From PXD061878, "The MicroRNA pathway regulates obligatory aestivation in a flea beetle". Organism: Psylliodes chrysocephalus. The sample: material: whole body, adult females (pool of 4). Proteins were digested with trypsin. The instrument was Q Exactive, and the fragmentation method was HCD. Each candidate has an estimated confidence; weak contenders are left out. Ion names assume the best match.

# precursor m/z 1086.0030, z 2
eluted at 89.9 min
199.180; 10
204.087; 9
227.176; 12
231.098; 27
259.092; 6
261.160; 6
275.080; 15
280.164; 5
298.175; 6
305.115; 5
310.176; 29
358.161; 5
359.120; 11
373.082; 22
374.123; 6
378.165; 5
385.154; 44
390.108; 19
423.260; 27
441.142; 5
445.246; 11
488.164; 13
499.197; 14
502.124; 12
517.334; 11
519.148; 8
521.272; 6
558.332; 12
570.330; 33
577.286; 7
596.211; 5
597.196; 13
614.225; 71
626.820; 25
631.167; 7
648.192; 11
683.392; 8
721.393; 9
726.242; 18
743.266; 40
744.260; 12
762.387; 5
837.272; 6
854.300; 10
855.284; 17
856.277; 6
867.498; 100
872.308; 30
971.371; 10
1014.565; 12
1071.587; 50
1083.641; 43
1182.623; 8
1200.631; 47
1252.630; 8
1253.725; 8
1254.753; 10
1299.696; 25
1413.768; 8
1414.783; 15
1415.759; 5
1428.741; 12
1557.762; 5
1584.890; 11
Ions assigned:
- 310.176: y2
- 423.260: y3
- 570.330: y4
- 867.498: y7
- 1014.565: y8
- 1071.587: y9
- 1200.631: y10
- 1299.696: y11
- 1428.741: y12
- 385.154: b3
- 499.197: b4
- 614.225: b5
- 743.266: b6
- 872.308: b7
- 971.371: b8
- 1182.623: y10-H2O
- 596.211: b5-H2O
- 597.196: b5-NH3
- 726.242: b6-NH3
- 854.300: b7-H2O
- 855.284: b7-NH3
- 231.098: internal EE-CO
- 259.092: internal EE
- 261.160: internal LF
- 275.080: internal C[Carbamidomethyl]N
- 280.164: internal PSL-H2O
- 298.175: internal PSL
- 358.161: internal EEV
- 359.120: internal NDE
- 390.108: internal C[Carbamidomethyl]ND
- 445.246: internal FPSL
- 488.164: internal NDEE
- 519.148: internal C[Carbamidomethyl]NDE
- 558.332: internal PSLFL
- 721.393: internal PSLFLY
Peptide: [Gln->pyro-Glu]-QLC[Carbamidomethyl]NDEEVEGFPSLFLYK - 99%
Calculated mass: 2169.9929 Da; Share of listed intensity explained: 72%; Bond coverage: 12 of 17; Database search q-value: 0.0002; Stretches of unproven order: Q1-C3, P12-L14, Y17-K18